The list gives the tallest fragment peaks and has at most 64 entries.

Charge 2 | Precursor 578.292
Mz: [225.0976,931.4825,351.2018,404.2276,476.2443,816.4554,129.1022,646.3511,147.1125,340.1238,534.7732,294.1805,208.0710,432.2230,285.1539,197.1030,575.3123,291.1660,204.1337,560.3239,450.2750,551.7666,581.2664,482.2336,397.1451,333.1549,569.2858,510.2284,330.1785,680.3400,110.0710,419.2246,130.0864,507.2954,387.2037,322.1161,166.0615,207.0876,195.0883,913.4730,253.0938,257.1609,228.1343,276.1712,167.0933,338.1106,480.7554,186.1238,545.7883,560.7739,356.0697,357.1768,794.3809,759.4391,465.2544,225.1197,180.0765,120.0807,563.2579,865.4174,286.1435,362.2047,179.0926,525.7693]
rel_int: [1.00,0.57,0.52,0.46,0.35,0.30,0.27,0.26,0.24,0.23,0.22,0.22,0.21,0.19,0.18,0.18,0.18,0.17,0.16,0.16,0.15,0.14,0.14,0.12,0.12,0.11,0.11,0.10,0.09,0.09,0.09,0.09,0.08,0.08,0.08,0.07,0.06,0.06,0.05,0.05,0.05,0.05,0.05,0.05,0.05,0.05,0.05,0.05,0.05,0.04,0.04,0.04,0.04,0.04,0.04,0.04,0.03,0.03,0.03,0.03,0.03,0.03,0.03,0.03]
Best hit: SHDGLAVGGASGK 99%
Modifications: none
Intensity explained: 65%
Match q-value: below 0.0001
Residues whose order the peaks leave open: none
Ion assignments: {"imm. H": 110.0710, "y1-H2O": 129.1022, "y1-NH3": 130.0864, "y1": 147.1125, "y2-H2O": 186.1238, "a2": 197.1030, "y2": 204.1337, "b2-H2O": 207.0876, "b2": 225.0976, "int(AVG)": 228.1343, "int(HD)": 253.0938, "int(AVGG)": 285.1539, "y3": 291.1660, "b3-H2O": 322.1161, "b3": 340.1238, "int(DGLA)": 357.1768, "y4": 362.2047, "b4": 397.1451, "y5": 419.2246, "y6": 476.2443, "a5": 482.2336, "b5": 510.2284, "y12-H2O++": 525.7693, "y12++": 534.7732, "b6-H2O": 563.2579, "precursor-H2O++": 569.2858, "y7": 575.3123, "b6": 581.2664, "y8": 646.3511, "b7": 680.3400, "y9": 759.4391, "b9": 794.3809, "y10": 816.4554, "b10": 865.4174, "y11-H2O": 913.4730, "y11": 931.4825}

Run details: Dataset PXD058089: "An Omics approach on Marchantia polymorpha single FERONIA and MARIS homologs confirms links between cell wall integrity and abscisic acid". The sample comes from Marchantia polymorpha. Recorded for this sample: run type: fraction series; material: thallus with rhizoids; pooled conditions: Tak-1, Tak-2, Mpfer-1, Mpmri-1; extract: strong cation exchange fractionation; fraction: SCX fraction 8. Protease used: trypsin. Setup: Q Exactive Plus, HCD.